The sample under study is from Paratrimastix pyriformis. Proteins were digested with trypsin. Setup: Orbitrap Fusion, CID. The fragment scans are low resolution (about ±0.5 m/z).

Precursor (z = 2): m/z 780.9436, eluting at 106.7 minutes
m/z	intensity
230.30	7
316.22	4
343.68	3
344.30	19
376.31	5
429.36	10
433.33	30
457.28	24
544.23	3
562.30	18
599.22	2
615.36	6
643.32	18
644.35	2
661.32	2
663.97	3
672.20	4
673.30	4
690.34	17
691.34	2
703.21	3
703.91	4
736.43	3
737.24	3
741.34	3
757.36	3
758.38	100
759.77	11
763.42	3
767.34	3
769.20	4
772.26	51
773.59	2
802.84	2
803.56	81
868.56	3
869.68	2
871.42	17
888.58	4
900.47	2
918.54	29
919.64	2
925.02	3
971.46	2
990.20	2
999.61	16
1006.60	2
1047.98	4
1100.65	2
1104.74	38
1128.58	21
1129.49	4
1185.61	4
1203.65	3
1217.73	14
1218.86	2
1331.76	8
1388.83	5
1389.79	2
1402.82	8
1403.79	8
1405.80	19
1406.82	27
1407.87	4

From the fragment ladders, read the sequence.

Precursor record: m/z 780.9436 | charge 2+ | neutral mass 1559.873 Da.

We read the y series from the C-terminus, starting from water plus a proton (19.018):
y1 376.31: +357.29 = K(+229.16)
y2 433.33: +57.02 = G
y3 562.30: +128.97 = E
y4 690.34: +128.04 = Q
y5 803.56: +113.22 = L/I
y6 918.54: +114.98 = D
y7 1104.74: +186.20 = W
y8 1217.73: +112.99 = L/I
End of the y ladder to MH+: 343.15 = N with the terminal +229.16

The b series is read from the N-terminus and starts from a proton (1.007):
b1 344.30: +343.29 = N with the terminal +229.16
b2 457.28: +112.98 = L/I
b3 643.32: +186.04 = W
b4 758.38: +115.06 = D
b5 871.42: +113.04 = L/I
b6 999.61: +128.19 = Q
b7 1128.58: +128.97 = E
b8 1185.61: +57.03 = G
Difference between MH+ less water and the last b ion: 357.26 = K(+229.16)

The matched peptide is [TMT6plex]-NLWDLQEGK[TMT6plex], calculated mass 1559.871 Da. The mass differences alone cannot distinguish L from I.

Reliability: 99%
Fragment assignments: [(316.22, "a1"), (344.30, "b1"), (376.31, "y1"), (429.36, "a2"), (433.33, "y2"), (457.28, "b2"), (562.30, "y3"), (615.36, "a3"), (643.32, "b3"), (644.35, "b3+i"), (673.30, "y4-NH3"), (690.34, "y4"), (691.34, "y4+i"), (741.34, "b4-NH3"), (758.38, "b4"), (772.26, "prec-H2O(2+)"), (803.56, "y5"), (871.42, "b5"), (900.47, "y6-H2O"), (918.54, "y6"), (919.64, "y6+i"), (999.61, "b6"), (1100.65, "a7"), (1104.74, "y7"), (1128.58, "b7"), (1129.49, "b7+i"), (1185.61, "b8"), (1217.73, "y8"), (1218.86, "y8+i")]